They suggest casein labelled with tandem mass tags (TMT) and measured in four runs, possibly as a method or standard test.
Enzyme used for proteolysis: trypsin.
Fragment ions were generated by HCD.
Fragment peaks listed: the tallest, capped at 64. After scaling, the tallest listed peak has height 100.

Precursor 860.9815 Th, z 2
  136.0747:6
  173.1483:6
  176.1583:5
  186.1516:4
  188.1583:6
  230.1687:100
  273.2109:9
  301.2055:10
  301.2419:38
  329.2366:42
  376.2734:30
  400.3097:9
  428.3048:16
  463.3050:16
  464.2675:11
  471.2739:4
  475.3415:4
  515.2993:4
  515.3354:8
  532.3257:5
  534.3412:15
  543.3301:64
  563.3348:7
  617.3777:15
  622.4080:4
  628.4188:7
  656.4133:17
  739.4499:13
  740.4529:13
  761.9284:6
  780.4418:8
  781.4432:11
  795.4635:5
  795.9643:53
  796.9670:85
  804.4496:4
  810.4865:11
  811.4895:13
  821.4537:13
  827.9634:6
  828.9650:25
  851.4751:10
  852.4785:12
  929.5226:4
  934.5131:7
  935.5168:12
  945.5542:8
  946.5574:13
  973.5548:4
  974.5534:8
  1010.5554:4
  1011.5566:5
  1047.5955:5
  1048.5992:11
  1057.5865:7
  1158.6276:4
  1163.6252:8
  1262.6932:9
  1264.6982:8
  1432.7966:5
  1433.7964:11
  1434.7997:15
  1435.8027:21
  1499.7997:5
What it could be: {"[TMT6plex]-AYVTQSGYFVK[TMT6plex]": 0.90}
Molecular formula: C76[13C]8H127N15[15N]2O21; Calculated monoisotopic mass: 1719.9602 Da; Backbone bonds with an ion: 8 of 10; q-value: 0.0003; Neutral mass: 1719.948 Da
Matched peaks:
136.0747,imm(Y)
230.1687,cleaved tag
273.2109,a1+
301.2055,b1+
376.2734,y1+
464.2675,b2+
475.3415,y2+
563.3348,b3+
622.4080,y3+
929.5226,y6+
1057.5865,y7+
1158.6276,y8+